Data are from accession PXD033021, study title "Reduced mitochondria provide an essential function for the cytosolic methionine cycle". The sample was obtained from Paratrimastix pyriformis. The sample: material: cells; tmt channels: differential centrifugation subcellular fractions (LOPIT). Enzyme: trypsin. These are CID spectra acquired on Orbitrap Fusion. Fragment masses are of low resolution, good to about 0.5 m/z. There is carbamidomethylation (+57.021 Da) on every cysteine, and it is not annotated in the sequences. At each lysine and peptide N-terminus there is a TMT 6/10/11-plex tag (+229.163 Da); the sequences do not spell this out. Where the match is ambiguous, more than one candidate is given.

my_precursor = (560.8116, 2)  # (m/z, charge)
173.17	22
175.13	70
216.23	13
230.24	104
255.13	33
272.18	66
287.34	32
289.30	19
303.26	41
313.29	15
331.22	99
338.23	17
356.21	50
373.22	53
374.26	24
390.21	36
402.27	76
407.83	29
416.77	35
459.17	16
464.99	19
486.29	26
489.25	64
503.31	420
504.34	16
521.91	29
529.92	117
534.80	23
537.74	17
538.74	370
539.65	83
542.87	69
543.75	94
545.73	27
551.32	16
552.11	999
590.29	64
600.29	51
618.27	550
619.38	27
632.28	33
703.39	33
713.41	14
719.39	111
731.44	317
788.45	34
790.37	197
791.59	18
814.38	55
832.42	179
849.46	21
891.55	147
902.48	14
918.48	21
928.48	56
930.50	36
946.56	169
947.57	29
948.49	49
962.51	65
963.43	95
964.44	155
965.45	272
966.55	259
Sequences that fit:
#1 TASEITNR (confident, 99%)
PTMs: only the fixed ones | Calculated monoisotopic mass: 1119.6087 Da | Error: -0.0 ppm | Matched intensity: 60% | Cleavages seen: 7 of 7 | Source protein: ERBB-3 BINDING PROTEIN 1 (PAPYR_8289, A0ABQ8UAZ9) | Location: 99-106 | Neutral mass: 1119.609 Da | Residues whose order the peaks leave open: none
Marked peaks: {"175.13": "y1", "390.21": "y3", "503.31": "y4", "632.28": "y5", "719.39": "y6", "790.37": "y7", "331.22": "b1", "402.27": "b2", "489.25": "b3", "618.27": "b4", "731.44": "b5", "832.42": "b6", "946.56": "b7", "272.18": "y2-NH3", "373.22": "y3-NH3", "486.29": "y4-NH3", "600.29": "b4-H2O", "713.41": "b5-H2O", "814.38": "b6-H2O", "928.48": "b7-H2O", "303.26": "a1", "703.39": "a5", "918.48": "a7", "552.11": "precursor-H2O++", "504.34": "y4 iso1", "619.38": "b4 iso1", "947.57": "b7 iso1"}